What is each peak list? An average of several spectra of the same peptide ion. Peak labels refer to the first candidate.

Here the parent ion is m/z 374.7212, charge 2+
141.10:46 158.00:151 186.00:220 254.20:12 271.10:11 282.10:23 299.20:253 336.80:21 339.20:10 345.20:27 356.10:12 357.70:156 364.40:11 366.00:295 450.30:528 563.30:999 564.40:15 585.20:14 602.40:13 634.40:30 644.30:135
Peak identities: 158.00 -> a2, 186.00 -> b2, 299.20 -> b3, 366.00 -> precursor-H2O++, 450.30 -> y4, 563.30 -> y5, 564.40 -> y5 isotope, 602.40 -> b6, 634.40 -> y6
ID: NAIGFVK - 99%
Mods: none | Chemical formula: C35H57N9O9 | Intensity explained: 84% | From protein: Translationally-controlled tumor protein homolog (p23fy, Q10344) | Residues the ladder does not order: G4-V6

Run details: Sampled organism(s): Schizosaccharomyces pombe. Fragmentation was done with CID. Expect fragment mass errors of up to 0.5 m/z.